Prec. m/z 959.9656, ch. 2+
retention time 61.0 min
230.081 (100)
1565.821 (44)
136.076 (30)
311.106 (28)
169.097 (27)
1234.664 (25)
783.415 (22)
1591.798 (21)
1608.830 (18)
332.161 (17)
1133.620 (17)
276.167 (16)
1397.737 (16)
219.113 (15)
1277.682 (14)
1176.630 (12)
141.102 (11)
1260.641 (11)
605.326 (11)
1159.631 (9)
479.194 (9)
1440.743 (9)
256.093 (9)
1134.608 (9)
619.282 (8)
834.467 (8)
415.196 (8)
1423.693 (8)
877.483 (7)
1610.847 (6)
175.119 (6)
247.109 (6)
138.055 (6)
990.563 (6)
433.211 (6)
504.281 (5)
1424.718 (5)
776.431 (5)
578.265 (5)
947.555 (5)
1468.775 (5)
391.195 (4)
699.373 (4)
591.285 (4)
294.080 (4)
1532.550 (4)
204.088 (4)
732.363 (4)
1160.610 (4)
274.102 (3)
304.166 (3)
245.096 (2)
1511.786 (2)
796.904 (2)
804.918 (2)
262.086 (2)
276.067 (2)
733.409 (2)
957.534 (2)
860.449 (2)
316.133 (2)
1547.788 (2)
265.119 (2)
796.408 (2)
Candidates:
#1 YM(ox)PAYTGEITK(carb)TIDRT, 0.90
Chemical formula: C83H131N21O29S
Monoisotopic mass: 1917.9142 Da
Mass error: +1.3 ppm
Bond coverage: 12 of 15
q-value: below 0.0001
Protein match: Calponin-homology (CH) domain-containing protein (DPMN_010357, A0A9D4S1G5)
Observed mass: 1917.917 Da
Order taken from the database: Y1-M2, G7-E8, R15-T16
Peak assignments:
136.076 → Y immonium
311.106 → b2
1591.798 → y14-NH3
1608.830 → y14
332.161 → PAY internal
276.167 → y2
1277.682 → y11
1176.630 → y10
1260.641 → y11-NH3
605.326 → y5
479.194 → b4
1440.743 → y12
1423.693 → y12-NH3
877.483 → y7
247.109 → b2-CH4SO
990.563 → y8
433.211 → PAYT internal
504.281 → y4
776.431 → y6
578.265 → b5-CH4SO
391.195 → y3
1511.786 → y13
796.904 → y14-NH3^2 isotope
804.918 → y14^2
860.449 → y7-NH3
316.133 → M(ox)PA internal
796.408 → y14-NH3^2

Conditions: Organism(s): Dreissena polymorpha. The proteins were cleaved with trypsin. Spectrometer: Q Exactive HF.